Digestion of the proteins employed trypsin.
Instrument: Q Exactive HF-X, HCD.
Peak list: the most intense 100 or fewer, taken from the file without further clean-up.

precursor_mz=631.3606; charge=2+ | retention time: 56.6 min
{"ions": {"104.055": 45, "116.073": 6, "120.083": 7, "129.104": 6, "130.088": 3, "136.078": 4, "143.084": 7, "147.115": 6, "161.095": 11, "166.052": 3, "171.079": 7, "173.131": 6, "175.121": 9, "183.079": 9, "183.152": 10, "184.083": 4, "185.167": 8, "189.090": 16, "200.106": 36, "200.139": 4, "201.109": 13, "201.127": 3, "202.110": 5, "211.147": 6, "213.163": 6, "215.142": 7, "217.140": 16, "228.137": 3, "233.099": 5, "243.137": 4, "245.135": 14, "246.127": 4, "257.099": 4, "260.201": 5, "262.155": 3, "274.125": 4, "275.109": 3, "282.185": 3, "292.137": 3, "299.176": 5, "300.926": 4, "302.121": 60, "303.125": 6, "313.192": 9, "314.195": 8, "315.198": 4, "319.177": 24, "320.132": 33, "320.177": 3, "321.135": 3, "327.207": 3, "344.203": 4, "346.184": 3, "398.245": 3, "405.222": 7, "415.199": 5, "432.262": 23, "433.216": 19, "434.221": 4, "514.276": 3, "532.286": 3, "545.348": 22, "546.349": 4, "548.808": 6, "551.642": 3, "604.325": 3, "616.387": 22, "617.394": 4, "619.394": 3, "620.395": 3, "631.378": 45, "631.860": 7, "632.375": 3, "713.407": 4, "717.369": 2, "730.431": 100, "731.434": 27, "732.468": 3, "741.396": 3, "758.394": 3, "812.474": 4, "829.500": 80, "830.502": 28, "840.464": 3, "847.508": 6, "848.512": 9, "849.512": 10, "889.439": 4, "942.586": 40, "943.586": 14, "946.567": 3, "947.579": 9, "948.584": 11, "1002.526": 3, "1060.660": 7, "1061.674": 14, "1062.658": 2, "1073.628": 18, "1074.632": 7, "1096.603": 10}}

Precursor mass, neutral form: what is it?
By the relation M = (m/z − 1.00728) × 2, M is 1260.707 Da.

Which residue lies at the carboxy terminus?
That is arginine (R).

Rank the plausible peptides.
STMLVNAILGSR - secure

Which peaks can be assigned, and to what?
730.431 [y7], 829.500 [y8], 302.121 [b3-H2O], 104.055 [immonium M], 942.586 [y9], 320.132 [b3], 830.502 [y8 M+1], 731.434 [y7 M+1], 319.177 [y3], 432.262 [y4], 616.387 [y6], 545.348 [y5], 433.216 [b4], 1073.628 [y10], 217.140 [internal ML-CO], 189.090 [b2], 245.135 [internal ML], 943.586 [y9 M+1], 161.095 [a2], 175.121 [y1], 185.167 [internal LV-CO], 405.222 [a4], 1074.632 [y10 M+1], 171.079 [b2-H2O], 303.125 [b3-H2O M+1], 213.163 [internal LV], 299.176 [internal NAI], 233.099 [internal TM], 617.394 [y6 M+1], 344.203 [internal MLV], 713.407 [y7-NH3], 546.349 [y5 M+1], 812.474 [y8-NH3], 434.221 [b4 M+1], 262.155 [y2], 292.137 [a3], 514.276 [b5-H2O], 321.135 [b3 M+1], 398.245 [internal LVNA], 532.286 [b5], 327.207 [internal LVN], 346.184 [internal TML], 320.177 [y3 M+1], 717.369 [b7]

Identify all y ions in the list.
y1, y2, y3, y4, y5, y6, y7, y8, y9 and y10.

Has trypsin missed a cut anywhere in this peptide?
No site was missed.

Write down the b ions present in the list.
b2, b3, b4, b5 and b7.

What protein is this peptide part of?
1-deoxy-D-xylulose 5-phosphate reductoisomerase (dxr, A0A2X0S552, Brochothrix thermosphacta), residues 89 to 100.